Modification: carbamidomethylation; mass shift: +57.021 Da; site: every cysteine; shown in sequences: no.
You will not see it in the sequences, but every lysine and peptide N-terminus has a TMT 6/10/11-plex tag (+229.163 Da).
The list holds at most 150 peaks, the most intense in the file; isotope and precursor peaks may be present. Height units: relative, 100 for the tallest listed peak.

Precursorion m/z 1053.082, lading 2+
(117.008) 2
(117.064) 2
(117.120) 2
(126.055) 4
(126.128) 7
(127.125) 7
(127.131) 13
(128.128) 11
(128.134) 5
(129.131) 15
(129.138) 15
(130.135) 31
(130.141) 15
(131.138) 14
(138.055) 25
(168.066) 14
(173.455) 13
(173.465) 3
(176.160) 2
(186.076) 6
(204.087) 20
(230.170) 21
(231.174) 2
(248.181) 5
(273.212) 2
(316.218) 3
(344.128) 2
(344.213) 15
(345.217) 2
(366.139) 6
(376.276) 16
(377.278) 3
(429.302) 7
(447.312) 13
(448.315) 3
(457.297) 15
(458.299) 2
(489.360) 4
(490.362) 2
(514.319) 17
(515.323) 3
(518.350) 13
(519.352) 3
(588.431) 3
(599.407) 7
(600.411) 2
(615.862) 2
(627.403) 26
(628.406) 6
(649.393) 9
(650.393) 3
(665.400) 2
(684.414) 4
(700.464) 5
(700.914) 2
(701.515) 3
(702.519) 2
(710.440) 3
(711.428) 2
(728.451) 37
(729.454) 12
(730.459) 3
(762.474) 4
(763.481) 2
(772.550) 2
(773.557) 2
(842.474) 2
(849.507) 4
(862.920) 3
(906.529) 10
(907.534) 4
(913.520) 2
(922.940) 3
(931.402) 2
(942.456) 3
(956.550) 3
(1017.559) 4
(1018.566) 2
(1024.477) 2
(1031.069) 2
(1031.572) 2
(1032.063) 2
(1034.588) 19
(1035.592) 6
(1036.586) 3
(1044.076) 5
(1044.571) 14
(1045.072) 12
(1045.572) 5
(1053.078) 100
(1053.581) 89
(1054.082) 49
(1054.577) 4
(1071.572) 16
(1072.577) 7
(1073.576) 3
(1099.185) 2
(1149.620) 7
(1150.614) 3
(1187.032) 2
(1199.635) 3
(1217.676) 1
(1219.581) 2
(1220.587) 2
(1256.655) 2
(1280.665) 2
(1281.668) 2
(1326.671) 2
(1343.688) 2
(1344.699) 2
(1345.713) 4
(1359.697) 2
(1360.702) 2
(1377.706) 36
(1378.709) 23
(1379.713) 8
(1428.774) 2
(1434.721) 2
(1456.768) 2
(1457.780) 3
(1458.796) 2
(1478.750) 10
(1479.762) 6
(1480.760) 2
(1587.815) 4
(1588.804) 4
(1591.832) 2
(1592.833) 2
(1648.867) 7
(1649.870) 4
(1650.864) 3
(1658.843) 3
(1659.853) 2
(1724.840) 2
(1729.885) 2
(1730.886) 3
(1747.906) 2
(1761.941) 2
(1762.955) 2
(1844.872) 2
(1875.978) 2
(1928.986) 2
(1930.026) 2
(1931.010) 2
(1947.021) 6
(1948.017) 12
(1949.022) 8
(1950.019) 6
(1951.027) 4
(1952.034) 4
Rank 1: NLGLTPMDQGSLMAAK [99%]
Elemental formula: C85[13C]8H159N21[15N]2O27S2 | Monoisotopic mass: 2104.1426 Da | Bond coverage: 15 of 15 | Organism: Homo sapiens | Neutral mass: 2104.149 Da | Order not shown by the fragments: none
Annotated peaks: 126.128 = tag reporter, 127.125 = tag reporter, 127.131 = tag reporter, 128.128 = tag reporter, 128.134 = tag reporter, 129.131 = tag reporter, 129.138 = tag reporter, 130.135 = tag reporter, 130.141 = tag reporter, 131.138 = tag reporter, 230.170 = intact tag, 231.174 = intact tag isotope, 316.218 = a1+, 344.128 = PMD internal, 344.213 = b1+, 345.217 = b1+ isotope, 376.276 = y1+, 377.278 = y1+ isotope, 429.302 = a2+, 447.312 = y2+, 448.315 = y2+ isotope, 457.297 = b2+, 458.299 = b2+ isotope, 514.319 = b3+, 515.323 = b3+ isotope, 518.350 = y3+, 519.352 = y3+ isotope, 599.407 = a4+, 600.411 = a4+ isotope, 627.403 = b4+, 628.406 = b4+ isotope, 649.393 = y4+, 650.393 = y4+ isotope, 710.440 = b5-H2O+, 711.428 = b5-NH3+, 728.451 = b5+, 729.454 = b5+ isotope, 730.459 = b5+ 2nd isotope, 762.474 = y5+, 763.481 = y5+ isotope, 849.507 = y6+, 906.529 = y7+, 907.534 = y7+ isotope, 956.550 = b7+, 1017.559 = y8-NH3+, 1018.566 = y8-NH3+ isotope, 1034.588 = y8+, 1035.592 = y8+ isotope, 1036.586 = y8+ 2nd isotope, 1044.076 = p-H2O++, 1044.571 = p-NH3++, 1045.072 = p-NH3++ isotope, 1045.572 = p-NH3++ 2nd isotope, 1053.078 = p++, 1053.581 = p++ isotope, 1054.082 = p++ 2nd isotope, 1054.577 = p++ 3rd isotope, 1071.572 = b8+, 1072.577 = b8+ isotope, 1073.576 = b8+ 2nd isotope, 1149.620 = y9+, 1150.614 = y9+ isotope, 1199.635 = b9+, 1256.655 = b10+, 1280.665 = y10+, 1281.668 = y10+ isotope, 1326.671 = b11-NH3+, 1343.688 = b11+, 1344.699 = b11+ isotope, 1359.697 = y11-H2O+, 1360.702 = y11-H2O+ isotope, 1377.706 = y11+, 1378.709 = y11+ isotope, 1379.713 = y11+ 2nd isotope, 1428.774 = a12+, 1456.768 = b12+, 1457.780 = b12+ isotope, 1478.750 = y12+, 1479.762 = y12+ isotope, 1480.760 = y12+ 2nd isotope, 1587.815 = b13+, 1591.832 = y13+, 1592.833 = y13+ isotope, 1648.867 = y14+, 1649.870 = y14+ isotope, 1650.864 = y14+ 2nd isotope, 1658.843 = b14+, 1659.853 = b14+ isotope, 1729.885 = b15+, 1730.886 = b15+ isotope, 1761.941 = y15+, 1762.955 = y15+ isotope

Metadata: The analysed material came from Homo sapiens. The sample: material: sperm from semen; clinical group: normal. Protein cleavage by trypsin. The peptide ions were fragmented by HCD; the mass spectrometer was Orbitrap Fusion.